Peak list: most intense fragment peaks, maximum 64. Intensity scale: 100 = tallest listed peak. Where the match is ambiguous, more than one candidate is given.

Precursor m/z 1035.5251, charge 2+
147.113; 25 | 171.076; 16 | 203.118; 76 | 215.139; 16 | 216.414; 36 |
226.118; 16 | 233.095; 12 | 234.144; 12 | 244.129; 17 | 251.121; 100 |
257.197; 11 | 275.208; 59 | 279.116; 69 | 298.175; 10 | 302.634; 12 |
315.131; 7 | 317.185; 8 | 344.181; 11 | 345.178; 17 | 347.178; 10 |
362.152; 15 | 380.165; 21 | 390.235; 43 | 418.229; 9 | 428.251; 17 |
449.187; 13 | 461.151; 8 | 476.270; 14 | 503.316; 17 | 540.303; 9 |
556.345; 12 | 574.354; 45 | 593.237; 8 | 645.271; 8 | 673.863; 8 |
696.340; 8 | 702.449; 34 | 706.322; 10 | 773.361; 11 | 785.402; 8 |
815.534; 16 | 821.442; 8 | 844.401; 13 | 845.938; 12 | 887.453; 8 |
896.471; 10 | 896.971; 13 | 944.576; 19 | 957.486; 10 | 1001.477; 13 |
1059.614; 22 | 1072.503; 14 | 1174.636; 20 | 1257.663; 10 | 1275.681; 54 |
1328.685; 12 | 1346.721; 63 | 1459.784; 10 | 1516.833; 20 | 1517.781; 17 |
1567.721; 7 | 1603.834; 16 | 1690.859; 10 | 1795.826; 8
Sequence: FMTSSGLATDDEIKAIDKK (0.99)
PTMs: none
Precursor error: +0.3 ppm
Bond coverage: 17 of 18
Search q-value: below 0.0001
Species: Echinococcus multilocularis
Measured neutral mass: 2069.036 Da
Assignments: 147.113 = y1+; 275.208 = y2+; 390.235 = y3+; 503.316 = y4+; 574.354 = y5+; 702.449 = y6+; 815.534 = y7+; 944.576 = y8+; 1059.614 = y9+; 1174.636 = y10+; 1275.681 = y11+; 1346.721 = y12+; 673.863 = y12++; 1459.784 = y13+; 1516.833 = y14+; 1603.834 = y15+; 1690.859 = y16+; 845.938 = y16++; 896.471 = y17++; 279.116 = b2+; 380.165 = b3+; 1567.721 = b15+; 1795.826 = b17+; 257.197 = y2-H2O+; 556.345 = y5-H2O+; 1257.663 = y11-H2O+; 1328.685 = y12-H2O+; 887.453 = y17-H2O++; 362.152 = b3-H2O+; 449.187 = b4-H2O+; 593.237 = b6-H2O+; 706.322 = b7-H2O+; 251.121 = a2+; 233.095 = MT internal; 244.129 = DK internal; 345.178 = SSGL internal; 428.251 = KAID internal; 461.151 = TDDE internal; 896.971 = y17++ 13C

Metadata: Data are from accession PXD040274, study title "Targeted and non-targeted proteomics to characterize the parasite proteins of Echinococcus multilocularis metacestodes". Taxonomy: Echinococcus multilocularis. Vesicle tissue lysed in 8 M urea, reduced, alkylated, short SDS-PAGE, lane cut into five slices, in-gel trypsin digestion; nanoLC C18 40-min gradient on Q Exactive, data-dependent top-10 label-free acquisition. Recorded for this sample: material: metacestode vesicle tissue; method: nanoLC C18, Q Exactive, data-dependent label-free. Digestion protease: trypsin. Tandem mass spectra were obtained by HCD.